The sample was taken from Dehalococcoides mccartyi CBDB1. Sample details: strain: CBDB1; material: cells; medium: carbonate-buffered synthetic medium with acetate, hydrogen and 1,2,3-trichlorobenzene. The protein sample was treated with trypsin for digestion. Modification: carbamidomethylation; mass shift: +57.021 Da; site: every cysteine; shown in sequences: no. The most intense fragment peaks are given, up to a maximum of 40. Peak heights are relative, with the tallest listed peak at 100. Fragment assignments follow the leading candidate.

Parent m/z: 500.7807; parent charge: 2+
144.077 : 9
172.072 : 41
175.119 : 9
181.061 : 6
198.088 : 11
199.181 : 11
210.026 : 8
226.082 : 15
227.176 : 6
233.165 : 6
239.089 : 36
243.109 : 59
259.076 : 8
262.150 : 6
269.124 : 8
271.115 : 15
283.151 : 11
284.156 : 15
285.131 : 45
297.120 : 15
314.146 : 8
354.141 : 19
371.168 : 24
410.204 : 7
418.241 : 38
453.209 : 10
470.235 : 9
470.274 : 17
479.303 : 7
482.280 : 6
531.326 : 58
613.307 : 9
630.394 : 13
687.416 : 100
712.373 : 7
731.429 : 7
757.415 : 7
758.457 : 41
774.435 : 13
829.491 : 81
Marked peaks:
144.077 → a1
172.072 → b1
175.119 → y1
226.082 → b2-NH3
243.109 → b2
262.150 → y2
297.120 → b3-NH3
314.146 → b3
354.141 → b4-NH3
371.168 → b4
418.241 → y4
453.209 → b5-NH3
470.235 → b5
531.326 → y5
630.394 → y6
687.416 → y7
758.457 → y8
829.491 → y9
Hits:
1) [Carbamyl]-QAAGVLGVSR, 85%
2) none of these, 15%
Chemical formula: C41H73N15O14; Monoisotopic mass: 999.5461 Da; Intensity explained: 67%; Precursor neutral mass: 999.547 Da